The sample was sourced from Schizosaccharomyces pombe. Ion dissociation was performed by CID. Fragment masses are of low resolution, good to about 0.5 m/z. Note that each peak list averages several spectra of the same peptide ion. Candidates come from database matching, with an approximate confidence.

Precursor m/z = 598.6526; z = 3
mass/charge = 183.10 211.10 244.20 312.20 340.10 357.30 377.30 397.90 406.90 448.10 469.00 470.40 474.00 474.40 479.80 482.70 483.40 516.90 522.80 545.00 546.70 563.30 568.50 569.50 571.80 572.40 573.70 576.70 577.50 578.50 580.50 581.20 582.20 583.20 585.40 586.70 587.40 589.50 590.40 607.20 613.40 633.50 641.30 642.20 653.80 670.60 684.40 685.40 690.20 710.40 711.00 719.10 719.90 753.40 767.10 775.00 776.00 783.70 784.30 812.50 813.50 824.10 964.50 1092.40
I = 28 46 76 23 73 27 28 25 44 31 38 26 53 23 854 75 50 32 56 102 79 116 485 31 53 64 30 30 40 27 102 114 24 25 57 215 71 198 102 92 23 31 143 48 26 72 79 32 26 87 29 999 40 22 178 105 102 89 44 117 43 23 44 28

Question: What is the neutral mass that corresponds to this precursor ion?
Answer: From (m/z − 1.00728) × 3 we get 1792.936 Da.

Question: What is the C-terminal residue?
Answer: It is lysine (K).

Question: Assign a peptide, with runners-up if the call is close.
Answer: EVEPGFHSVQVDLIPK (confident)

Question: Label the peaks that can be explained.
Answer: 211.10 b2-H2O; 244.20 y2; 357.30 y3; 470.40 y4; 479.80 y13+++; 568.50 y10++; 585.40 y5; 641.30 b6-H2O; 642.20 b6-H2O isotope; 670.60 y12++; 684.40 y6; 685.40 y6 isotope; 719.10 y13++; 767.10 b14-H2O++; 783.70 y14++; 812.50 y7; 813.50 y7 isotope; 964.50 b9-H2O

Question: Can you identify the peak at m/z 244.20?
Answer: The peak at m/z 244.20 belongs to y2, i.e. the last 2 residues (PK), charge 1+.

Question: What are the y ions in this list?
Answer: y2, y3, y4, y5, y6, y7, y10, y12, y13 and y14.